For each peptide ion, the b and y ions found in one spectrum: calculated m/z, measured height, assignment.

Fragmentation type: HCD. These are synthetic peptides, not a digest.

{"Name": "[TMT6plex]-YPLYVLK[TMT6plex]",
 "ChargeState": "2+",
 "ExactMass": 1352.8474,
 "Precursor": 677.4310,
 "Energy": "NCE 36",
 "msms": [[978.586, 80, "b6"], [961.628, 999, "y6"], [865.502, 130, "b5"], [864.576, 80, "y5"], [766.434, 170, "b4"], [751.492, 270, "y4"], [603.370, 120, "b3"], [588.428, 250, "y3"], [490.286, 50, "b2"], [489.360, 360, "y2"], [481.318, 30, "y6^2+"], [393.234, 909, "b1"], [376.276, 340, "y1"]]}

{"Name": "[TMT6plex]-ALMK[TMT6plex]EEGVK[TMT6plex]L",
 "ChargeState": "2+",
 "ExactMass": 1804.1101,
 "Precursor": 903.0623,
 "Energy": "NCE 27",
 "msms": [[1504.917, 70, "y9"], [1316.765, 130, "b8"], [1260.793, 90, "y7"], [1160.675, 240, "b6"], [1031.632, 160, "b5"], [837.515, 999, "b9^2+"], [774.492, 150, "y5"], [752.962, 180, "y9^2+"], [696.420, 80, "y8^2+"], [645.450, 440, "y4"], [630.900, 70, "y7^2+"], [580.841, 80, "b6^2+"], [545.332, 110, "b3"], [489.360, 250, "y2"], [414.291, 130, "b2"], [301.207, 130, "b1"]]}

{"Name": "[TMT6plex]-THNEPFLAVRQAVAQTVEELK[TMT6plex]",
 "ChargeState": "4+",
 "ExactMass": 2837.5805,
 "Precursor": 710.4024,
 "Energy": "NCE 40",
 "msms": [[1238.673, 40, "b9"], [1139.605, 40, "b8"], [997.044, 80, "b16^2+"], [946.521, 250, "b15^2+"], [882.491, 350, "b14^2+"], [846.973, 340, "b13^2+"], [846.513, 160, "y5"], [797.439, 290, "b12^2+"], [761.920, 70, "b11^2+"], [747.445, 649, "y4"], [697.891, 60, "b10^2+"], [618.402, 390, "y3"], [582.320, 100, "b3"], [570.306, 70, "b8^2+"], [534.787, 30, "b7^2+"], [531.961, 60, "b12^3+"], [489.360, 559, "y2"], [478.245, 110, "b6^2+"], [468.277, 220, "b2"], [404.711, 180, "b5^2+"], [376.276, 999, "y1"], [356.185, 280, "b4^2+"], [331.218, 140, "b1"], [291.664, 250, "b3^2+"], [245.184, 30, "y2^2+"], [234.642, 30, "b2^2+"]]}

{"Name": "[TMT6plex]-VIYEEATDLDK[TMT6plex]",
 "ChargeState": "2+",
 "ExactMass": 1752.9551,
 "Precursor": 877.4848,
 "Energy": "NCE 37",
 "msms": [[1425.731, 60, "y10"], [1378.694, 50, "b10"], [1312.647, 90, "y9"], [1263.667, 20, "b9"], [1150.583, 150, "b8"], [1149.584, 60, "y8"], [1035.556, 30, "b7"], [1020.541, 70, "y7"], [934.508, 90, "b6"], [891.498, 100, "y6"], [863.471, 190, "b5"], [820.461, 100, "y5"], [734.429, 220, "b4"], [719.414, 100, "y4"], [605.386, 290, "b3"], [604.387, 350, "y3"], [491.303, 160, "y2"], [442.323, 559, "b2"], [376.276, 889, "y1"], [329.239, 999, "b1"]]}

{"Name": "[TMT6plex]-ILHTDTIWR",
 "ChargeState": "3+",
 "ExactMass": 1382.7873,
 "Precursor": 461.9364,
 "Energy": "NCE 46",
 "msms": [[791.405, 40, "y6"], [690.357, 70, "y5"], [593.397, 30, "b3"], [575.330, 180, "y4"], [474.282, 60, "y3"], [456.338, 589, "b2"], [405.240, 30, "b5^2+"], [361.198, 130, "y2"], [347.726, 20, "b4^2+"], [343.254, 999, "b1"], [297.202, 50, "b3^2+"], [175.119, 340, "y1"]]}

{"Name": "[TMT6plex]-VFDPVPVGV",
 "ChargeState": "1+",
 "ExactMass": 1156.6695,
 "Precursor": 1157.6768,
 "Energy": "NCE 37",
 "msms": [[787.455, 100, "b5"], [688.387, 180, "b4"], [591.334, 999, "b3"], [476.307, 180, "b2"], [371.229, 110, "y4"], [329.239, 370, "b1"], [274.176, 20, "y3"]]}

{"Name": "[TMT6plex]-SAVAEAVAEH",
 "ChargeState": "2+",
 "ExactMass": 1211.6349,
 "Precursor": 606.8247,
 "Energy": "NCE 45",
 "msms": [[857.493, 40, "b7"], [758.425, 330, "b6"], [687.387, 609, "b5"], [558.345, 360, "b4"], [487.308, 370, "b3"], [388.239, 320, "b2"], [356.156, 30, "y3"], [317.202, 140, "b1"], [285.119, 40, "y2"], [156.077, 999, "y1"]]}

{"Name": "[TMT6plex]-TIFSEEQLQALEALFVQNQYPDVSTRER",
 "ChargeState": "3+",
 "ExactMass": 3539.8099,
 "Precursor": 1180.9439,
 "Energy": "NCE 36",
 "msms": [[1689.890, 83, "b13"], [1683.856, 166, "b27^2+"], [1618.853, 166, "b12"], [1605.807, 166, "y27^2+"], [1549.265, 250, "y26^2+"], [1489.810, 166, "b11"], [1475.731, 416, "y25^2+"], [1376.726, 333, "b10"], [1367.693, 166, "y23^2+"], [1305.689, 416, "b9"], [1303.172, 166, "y22^2+"], [1239.143, 166, "y21^2+"], [1182.601, 166, "y20^2+"], [1177.630, 583, "b8"], [1122.554, 83, "y9"], [1118.572, 166, "y19^2+"], [1064.546, 832, "b7"], [961.990, 416, "y16^2+"], [959.490, 250, "y8"], [936.488, 500, "b6"], [926.471, 83, "y15^2+"], [869.929, 83, "y14^2+"], [807.445, 500, "b5"], [796.395, 83, "y13^2+"], [747.411, 999, "y6"], [682.831, 83, "y11^2+"], [678.402, 250, "b4"], [648.342, 166, "y5"], [591.370, 500, "b3"], [561.781, 166, "y9^2+"], [480.249, 250, "y8^2+"], [444.302, 583, "b2"], [374.209, 916, "y6^2+"], [331.218, 666, "b1"], [304.162, 83, "y2"], [175.119, 416, "y1"]]}

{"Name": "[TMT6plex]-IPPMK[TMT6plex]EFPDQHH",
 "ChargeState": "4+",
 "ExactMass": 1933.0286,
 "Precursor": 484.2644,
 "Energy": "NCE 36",
 "msms": [[780.342, 10, "y6"], [651.388, 30, "b7^2+"], [633.825, 20, "y8^2+"], [633.274, 240, "y5"], [577.854, 430, "b6^2+"], [536.221, 70, "y4"], [513.333, 360, "b5^2+"], [440.307, 60, "b2"], [421.194, 50, "y3"], [343.254, 999, "b1"], [317.141, 120, "y5^2+"], [293.136, 60, "y2"], [156.077, 230, "y1"]]}

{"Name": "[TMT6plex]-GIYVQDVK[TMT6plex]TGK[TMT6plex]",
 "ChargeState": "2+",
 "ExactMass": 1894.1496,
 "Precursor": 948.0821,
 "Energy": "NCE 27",
 "msms": [[1495.888, 230, "y9"], [1462.867, 130, "b9"], [1332.825, 170, "y8"], [1233.757, 310, "y7"], [1105.698, 270, "y6"], [1004.561, 270, "b7"], [990.671, 909, "y5"], [905.493, 999, "b6"], [891.603, 310, "y4"], [804.990, 220, "y10^2+"], [790.466, 310, "b5"], [662.407, 509, "b4"], [563.339, 200, "b3"], [534.345, 270, "y3"], [495.839, 639, "y5^2+"], [433.297, 210, "y2"], [400.276, 519, "b2"], [376.276, 230, "y1"], [287.192, 110, "b1"]]}

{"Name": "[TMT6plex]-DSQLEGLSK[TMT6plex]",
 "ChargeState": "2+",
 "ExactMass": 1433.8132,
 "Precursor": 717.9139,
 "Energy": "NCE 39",
 "msms": [[1090.631, 150, "y8"], [1059.552, 60, "b8"], [1003.599, 30, "y7"], [972.520, 150, "b7"], [875.540, 130, "y6"], [859.436, 280, "b6"], [802.414, 330, "b5"], [762.456, 240, "y5"], [673.372, 310, "b4"], [633.413, 490, "y4"], [576.392, 130, "y3"], [560.288, 689, "b3"], [463.308, 509, "y2"], [432.229, 360, "b2"], [376.276, 500, "y1"], [345.197, 999, "b1"], [317.210, 10, "y4^2+"]]}

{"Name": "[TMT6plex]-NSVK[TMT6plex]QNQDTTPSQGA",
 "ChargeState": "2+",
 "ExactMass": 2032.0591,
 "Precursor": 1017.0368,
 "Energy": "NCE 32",
 "msms": [[1574.854, 120, "b10"], [1503.760, 10, "y12"], [1473.806, 40, "b9"], [1372.759, 90, "b8"], [1257.732, 40, "b7"], [1129.673, 60, "b6"], [1015.630, 60, "b5"], [972.513, 150, "b14^2+"], [944.002, 360, "b13^2+"], [887.571, 80, "b4"], [879.973, 230, "b12^2+"], [836.457, 20, "b11^2+"], [787.931, 999, "b10^2+"], [737.407, 300, "b9^2+"], [686.883, 769, "b8^2+"], [661.315, 30, "y7"], [629.369, 110, "b7^2+"], [560.267, 100, "y6"], [530.314, 90, "b3"], [459.220, 799, "y5"], [431.245, 50, "b2"], [362.167, 50, "y4"], [344.213, 80, "b1"], [275.135, 90, "y3"]]}

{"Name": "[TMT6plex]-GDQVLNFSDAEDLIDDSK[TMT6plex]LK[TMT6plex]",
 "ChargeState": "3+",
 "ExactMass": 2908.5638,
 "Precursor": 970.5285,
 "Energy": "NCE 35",
 "msms": [[1976.929, 80, "b16"], [1907.037, 50, "y13"], [1861.902, 60, "b15"], [1820.005, 30, "y12"], [1746.875, 30, "b14"], [1704.978, 40, "y11"], [1520.707, 270, "b12"], [1405.680, 70, "b11"], [1389.872, 90, "y8"], [1276.788, 200, "y7"], [1267.655, 40, "b19^2+"], [1254.683, 50, "y18^2+"], [1211.113, 60, "b18^2+"], [1205.600, 360, "b9"], [1190.654, 30, "y17^2+"], [1163.704, 440, "y6"], [1141.120, 90, "y16^2+"], [1090.573, 110, "b8"], [1084.578, 80, "y15^2+"], [1048.677, 200, "y5"], [1027.557, 80, "y14^2+"], [1003.541, 270, "b7"], [954.022, 80, "y13^2+"], [933.650, 290, "y4"], [910.506, 50, "y12^2+"], [856.473, 609, "b6"], [852.993, 280, "y11^2+"], [846.618, 80, "y3"], [817.474, 50, "y10^2+"], [752.953, 140, "y9^2+"], [742.430, 609, "b5"], [695.440, 410, "y8^2+"], [638.897, 110, "y7^2+"], [629.346, 819, "b4"], [582.355, 160, "y6^2+"], [530.277, 579, "b3"], [524.842, 599, "y5^2+"], [489.360, 250, "y2"], [467.328, 999, "y4^2+"], [423.812, 50, "y3^2+"], [402.219, 699, "b2"], [376.276, 430, "y1"], [287.192, 80, "b1"]]}